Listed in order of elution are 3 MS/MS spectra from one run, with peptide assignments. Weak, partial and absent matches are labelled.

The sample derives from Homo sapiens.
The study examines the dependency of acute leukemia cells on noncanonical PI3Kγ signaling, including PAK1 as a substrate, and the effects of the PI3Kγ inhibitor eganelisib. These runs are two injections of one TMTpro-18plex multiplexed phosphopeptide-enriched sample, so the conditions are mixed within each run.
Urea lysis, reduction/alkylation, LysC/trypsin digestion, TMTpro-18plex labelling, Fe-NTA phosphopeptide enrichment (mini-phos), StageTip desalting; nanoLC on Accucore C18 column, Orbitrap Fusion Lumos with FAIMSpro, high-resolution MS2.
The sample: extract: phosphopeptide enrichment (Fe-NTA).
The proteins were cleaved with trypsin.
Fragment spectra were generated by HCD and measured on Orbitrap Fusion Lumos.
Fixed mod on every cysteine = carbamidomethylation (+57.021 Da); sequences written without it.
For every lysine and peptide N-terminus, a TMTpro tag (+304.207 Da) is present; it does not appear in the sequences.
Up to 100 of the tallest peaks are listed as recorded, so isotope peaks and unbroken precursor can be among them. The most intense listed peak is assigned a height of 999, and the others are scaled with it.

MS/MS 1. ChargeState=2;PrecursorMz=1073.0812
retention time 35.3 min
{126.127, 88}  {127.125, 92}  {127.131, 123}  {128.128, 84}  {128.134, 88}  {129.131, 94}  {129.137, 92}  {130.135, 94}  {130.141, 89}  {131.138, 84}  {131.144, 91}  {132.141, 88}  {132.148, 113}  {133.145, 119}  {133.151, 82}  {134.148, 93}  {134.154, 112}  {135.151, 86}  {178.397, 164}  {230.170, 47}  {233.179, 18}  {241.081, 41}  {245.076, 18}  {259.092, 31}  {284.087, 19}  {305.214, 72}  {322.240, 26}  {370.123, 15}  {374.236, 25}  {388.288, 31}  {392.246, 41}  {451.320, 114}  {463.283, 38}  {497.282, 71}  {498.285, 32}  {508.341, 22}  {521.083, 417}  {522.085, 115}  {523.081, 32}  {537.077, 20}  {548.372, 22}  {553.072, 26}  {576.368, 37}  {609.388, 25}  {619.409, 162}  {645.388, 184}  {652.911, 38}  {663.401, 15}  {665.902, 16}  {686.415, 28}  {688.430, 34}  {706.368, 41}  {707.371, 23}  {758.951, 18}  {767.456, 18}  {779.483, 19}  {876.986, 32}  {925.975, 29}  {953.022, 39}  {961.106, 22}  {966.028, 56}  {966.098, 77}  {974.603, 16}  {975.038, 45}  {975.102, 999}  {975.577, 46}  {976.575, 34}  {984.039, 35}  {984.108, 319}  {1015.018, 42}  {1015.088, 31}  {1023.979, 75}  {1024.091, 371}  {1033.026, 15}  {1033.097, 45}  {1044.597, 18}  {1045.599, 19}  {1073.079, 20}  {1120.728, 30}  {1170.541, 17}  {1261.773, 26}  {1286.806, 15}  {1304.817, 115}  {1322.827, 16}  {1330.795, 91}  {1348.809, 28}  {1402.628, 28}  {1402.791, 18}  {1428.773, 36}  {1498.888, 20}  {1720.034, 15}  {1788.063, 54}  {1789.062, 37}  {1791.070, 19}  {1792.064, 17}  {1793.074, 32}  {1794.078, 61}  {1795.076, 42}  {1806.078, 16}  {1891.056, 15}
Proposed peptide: SALS(ph)PSKS(ph)PAK [near certain]
Mass error: +0.6 ppm | Bond coverage: 6 of 10 | Order taken from the database: P5-S8, P9-A10
Ions assigned: 451.320 [y1 +K] | 619.409 [y3 +PA] | 1402.791 [y7] | 392.246 [b1 +S] | 463.283 [b2 +A] | 576.368 [b3 +L] | 688.430 [y4-H3PO4] | 1120.728 [y5-H3PO4] | 1304.817 [y7-H3PO4] | 652.911 [y7-H3PO4++] | 645.388 [b4-H3PO4] | 1261.773 [b7-H3PO4] | 1428.773 [b8-H3PO4] | 548.372 [a3] | 1024.091 [precursor-H3PO4++] | 1073.079 [precursor++] | 305.214 [tag ion] | 126.127 [reporter] | 127.125 [reporter] | 127.131 [reporter] | 128.128 [reporter] | 128.134 [reporter] | 129.131 [reporter] | 129.137 [reporter] | 130.135 [reporter] | 130.141 [reporter] | 131.138 [reporter] | 131.144 [reporter] | 132.141 [reporter] | 132.148 [reporter] | 133.145 [reporter] | 133.151 [reporter] | 134.148 [reporter] | 134.154 [reporter] | 135.151 [reporter]

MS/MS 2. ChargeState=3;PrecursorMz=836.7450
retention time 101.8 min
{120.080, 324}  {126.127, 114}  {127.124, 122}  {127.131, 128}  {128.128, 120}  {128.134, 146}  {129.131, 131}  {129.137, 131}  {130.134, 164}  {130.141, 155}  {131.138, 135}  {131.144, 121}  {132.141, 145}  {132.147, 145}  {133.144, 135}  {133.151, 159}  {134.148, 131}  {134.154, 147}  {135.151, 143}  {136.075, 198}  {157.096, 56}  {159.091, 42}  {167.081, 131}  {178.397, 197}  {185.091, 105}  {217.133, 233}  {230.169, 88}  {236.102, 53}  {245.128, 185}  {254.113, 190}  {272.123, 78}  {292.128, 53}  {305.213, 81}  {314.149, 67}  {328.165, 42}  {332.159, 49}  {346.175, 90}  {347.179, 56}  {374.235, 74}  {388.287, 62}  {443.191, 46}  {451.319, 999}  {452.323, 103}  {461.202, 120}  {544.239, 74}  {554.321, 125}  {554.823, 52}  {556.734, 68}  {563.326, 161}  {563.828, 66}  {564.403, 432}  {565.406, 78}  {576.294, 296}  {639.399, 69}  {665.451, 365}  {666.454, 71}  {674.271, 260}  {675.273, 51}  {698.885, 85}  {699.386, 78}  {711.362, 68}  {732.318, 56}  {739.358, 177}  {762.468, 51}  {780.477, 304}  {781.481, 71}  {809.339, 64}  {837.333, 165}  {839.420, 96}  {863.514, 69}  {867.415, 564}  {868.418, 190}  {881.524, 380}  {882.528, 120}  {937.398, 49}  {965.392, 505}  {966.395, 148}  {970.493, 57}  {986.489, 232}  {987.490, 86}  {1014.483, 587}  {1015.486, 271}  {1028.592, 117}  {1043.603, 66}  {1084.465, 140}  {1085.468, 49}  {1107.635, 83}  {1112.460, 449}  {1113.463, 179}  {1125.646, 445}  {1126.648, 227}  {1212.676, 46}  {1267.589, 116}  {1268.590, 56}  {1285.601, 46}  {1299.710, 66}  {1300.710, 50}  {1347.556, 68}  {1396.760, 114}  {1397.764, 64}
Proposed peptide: S(ph)SDYQFPSSPFTDTLK [likely]; alternatively SS(ph)DYQFPSSPFTDTLK [long shot]
Ions assigned under the best match: 451.319 [y1 +K] | 564.403 [y2 +L] | 665.451 [y3 +T] | 780.477 [y4 +D] | 881.524 [y5 +T] | 1028.592 [y6 +F] | 1125.646 [y7 +P] | 563.326 [y7++] | 1212.676 [y8 +S] | 1299.710 [y9 +S] | 1396.760 [y10 +P] | 698.885 [y10++] | 674.271 [b3 +S(ph)SD] | 965.392 [b5 +YQ] | 1112.460 [b6 +F] | 762.468 [y4-H2O] | 863.514 [y5-H2O] | 1107.635 [y7-H2O] | 554.321 [y7-H2O++] | 576.294 [b3-H3PO4] | 739.358 [b4-H3PO4] | 867.415 [b5-H3PO4] | 1014.483 [b6-H3PO4] | 1285.601 [b9-H3PO4] | 937.398 [a5] | 1084.465 [a6] | 157.096 [internal PS-CO] | 167.081 [internal PS-H2O] | 185.091 [internal PS] | 217.133 [internal FP-CO] | 245.128 [internal FP] | 254.113 [internal PSS-H2O] | 272.123 [internal PSS] | 292.128 [internal YQ] | 314.149 [internal FPS-H2O] | 328.165 [internal PFT-H2O] | 332.159 [internal FPS] | 346.175 [internal PFT] | 461.202 [internal PFTD] | 120.080 [Imm-F] | 136.075 [Imm-Y] | 305.213 [tag ion] | 126.127 [reporter] | 127.124 [reporter] | 127.131 [reporter] | 128.128 [reporter] | 128.134 [reporter] | 129.131 [reporter] | 129.137 [reporter] | 130.134 [reporter] | 130.141 [reporter] | 131.138 [reporter] | 131.144 [reporter] | 132.141 [reporter] | 132.147 [reporter] | 133.144 [reporter] | 133.151 [reporter] | 134.148 [reporter] | 134.154 [reporter] | 135.151 [reporter] | 452.323 [y1 isotope] | 554.823 [y7-H2O++ isotope] | 563.828 [y7++ isotope] | 565.406 [y2 isotope] | 666.454 [y3 isotope] | 675.273 [b3 isotope] | 699.386 [y10++ isotope] | 781.481 [y4 isotope] | 868.418 [b5-H3PO4 isotope] | 882.528 [y5 isotope] | 966.395 [b5 isotope] | 1015.486 [b6-H3PO4 isotope] | 1085.468 [a6 isotope] | 1113.463 [b6 isotope] | 1126.648 [y7 isotope] | 1300.710 [y9 isotope] | 1397.764 [y10 isotope]

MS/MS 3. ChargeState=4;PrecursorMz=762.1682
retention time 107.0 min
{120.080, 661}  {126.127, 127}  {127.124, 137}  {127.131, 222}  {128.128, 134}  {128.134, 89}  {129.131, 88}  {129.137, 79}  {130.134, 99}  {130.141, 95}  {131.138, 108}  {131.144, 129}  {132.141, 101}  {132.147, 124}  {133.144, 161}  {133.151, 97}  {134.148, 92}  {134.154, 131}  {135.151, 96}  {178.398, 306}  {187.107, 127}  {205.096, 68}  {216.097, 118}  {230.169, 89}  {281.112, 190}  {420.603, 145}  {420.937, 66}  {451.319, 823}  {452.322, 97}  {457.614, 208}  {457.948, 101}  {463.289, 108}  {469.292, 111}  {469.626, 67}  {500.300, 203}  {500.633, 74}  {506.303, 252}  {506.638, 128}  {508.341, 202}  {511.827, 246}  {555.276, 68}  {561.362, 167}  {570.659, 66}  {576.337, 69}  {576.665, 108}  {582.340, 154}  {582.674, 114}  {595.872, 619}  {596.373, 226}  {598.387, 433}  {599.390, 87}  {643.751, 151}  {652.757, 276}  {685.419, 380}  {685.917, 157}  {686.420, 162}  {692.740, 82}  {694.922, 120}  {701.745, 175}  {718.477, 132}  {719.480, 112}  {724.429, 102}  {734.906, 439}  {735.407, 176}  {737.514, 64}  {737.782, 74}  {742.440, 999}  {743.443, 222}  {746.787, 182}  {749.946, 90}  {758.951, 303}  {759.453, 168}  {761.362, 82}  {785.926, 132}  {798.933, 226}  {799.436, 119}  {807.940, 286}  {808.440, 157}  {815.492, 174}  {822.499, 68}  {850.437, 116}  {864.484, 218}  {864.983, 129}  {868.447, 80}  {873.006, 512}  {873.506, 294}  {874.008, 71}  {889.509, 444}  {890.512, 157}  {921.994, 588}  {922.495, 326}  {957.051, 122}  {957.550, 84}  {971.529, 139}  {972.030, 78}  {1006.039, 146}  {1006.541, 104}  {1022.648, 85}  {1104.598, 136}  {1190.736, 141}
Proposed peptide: KLGDVS(ph)PTQIDVSQFGSFK [near certain]
Mass error: +1.0 ppm | Bond coverage: 12 of 18 | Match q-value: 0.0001 | Order taken from the database: L2-D4, S6-Q9, S13-Q14
Ions assigned: 451.319 [y1 +K] | 598.387 [y2 +F] | 685.419 [y3 +S] | 742.440 [y4 +G] | 889.509 [y5 +F] | 1104.598 [y7 +SQ] | 737.514 [b1 +K] | 1022.648 [b4 +LGD] | 511.827 [b4++] | 561.362 [b5++ +V] | 807.940 [b9++] | 864.484 [b10++ +I] | 921.994 [b11++ +D] | 971.529 [b12++ +V] | 724.429 [y4-H2O] | 1190.736 [b6-H3PO4] | 595.872 [b6-H3PO4++] | 694.922 [b8-H3PO4++] | 734.906 [b8-H2O++] | 758.951 [b9-H3PO4++] | 798.933 [b9-H2O++] | 815.492 [b10-H3PO4++] | 873.006 [b11-H3PO4++] | 1006.039 [b13-H2O++] | 187.107 [internal VS] | 205.096 [internal FG] | 216.097 [internal SQ] | 555.276 [internal PTQID] | 120.080 [Imm-F] | 126.127 [reporter] | 127.124 [reporter] | 127.131 [reporter] | 128.128 [reporter] | 128.134 [reporter] | 129.131 [reporter] | 129.137 [reporter] | 130.134 [reporter] | 130.141 [reporter] | 131.138 [reporter] | 131.144 [reporter] | 132.141 [reporter] | 132.147 [reporter] | 133.144 [reporter] | 133.151 [reporter] | 134.148 [reporter] | 134.154 [reporter] | 135.151 [reporter] | 452.322 [y1 isotope] | 596.373 [b6-H3PO4++ isotope] | 599.390 [y2 isotope] | 686.420 [y3 isotope] | 735.407 [b8-H2O++ isotope] | 743.443 [y4 isotope] | 759.453 [b9-H3PO4++ isotope] | 799.436 [b9-H2O++ isotope] | 808.440 [b9++ isotope] | 864.983 [b10++ isotope] | 873.506 [b11-H3PO4++ isotope] | 874.008 [b11-H3PO4++ 2nd isotope] | 890.512 [y5 isotope] | 922.495 [b11++ isotope] | 972.030 [b12++ isotope] | 1006.541 [b13-H2O++ isotope]